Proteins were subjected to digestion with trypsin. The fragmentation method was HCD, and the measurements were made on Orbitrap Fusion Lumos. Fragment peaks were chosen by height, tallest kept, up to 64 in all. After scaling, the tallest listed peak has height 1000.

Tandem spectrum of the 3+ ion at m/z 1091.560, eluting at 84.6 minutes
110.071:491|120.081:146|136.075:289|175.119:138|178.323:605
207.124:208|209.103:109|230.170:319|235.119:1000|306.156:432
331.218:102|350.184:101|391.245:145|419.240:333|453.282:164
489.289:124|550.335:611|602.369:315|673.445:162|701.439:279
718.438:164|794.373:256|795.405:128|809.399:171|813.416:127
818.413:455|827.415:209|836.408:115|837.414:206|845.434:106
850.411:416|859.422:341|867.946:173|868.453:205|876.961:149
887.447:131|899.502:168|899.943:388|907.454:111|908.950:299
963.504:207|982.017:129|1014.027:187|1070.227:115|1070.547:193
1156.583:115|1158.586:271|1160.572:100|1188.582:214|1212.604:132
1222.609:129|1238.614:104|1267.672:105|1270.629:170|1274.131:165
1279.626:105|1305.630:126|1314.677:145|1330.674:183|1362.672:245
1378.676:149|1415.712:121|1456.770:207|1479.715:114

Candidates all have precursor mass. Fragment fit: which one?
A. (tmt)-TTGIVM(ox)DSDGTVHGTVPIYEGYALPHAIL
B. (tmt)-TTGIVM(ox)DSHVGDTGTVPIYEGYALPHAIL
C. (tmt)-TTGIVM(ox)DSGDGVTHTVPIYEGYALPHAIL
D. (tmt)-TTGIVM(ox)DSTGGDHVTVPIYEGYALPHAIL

Answer: C ((tmt)-TTGIVM(ox)DSGDGVTHTVPIYEGYALPHAIL).

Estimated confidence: very high, 99%
Peak identities:
* 453.282 = y4
* 550.335 = y5
* 1456.770 = y13
* 331.218 = b1
* 489.289 = b3
* 602.369 = b4
* 701.439 = b5
* 963.504 = b7
* 1378.676 = b12
* 1479.715 = b13
* 859.422 = b15++
* 908.950 = b16++
* 1014.027 = b18++
* 1188.582 = b21++
* 1305.630 = b23++
* 899.502 = b7-CH4SO
* 1158.586 = b10-CH4SO
* 1314.677 = b12-CH4SO
* 850.411 = b15-H2O++
* 899.943 = b16-H2O++
* 673.445 = a5
* 1070.227 = p-CH4SO+++
* 306.156 = internal-PHA
* 419.240 = internal-ALPH
* 110.071 = immonium H
* 136.075 = immonium Y
* 230.170 = intact tag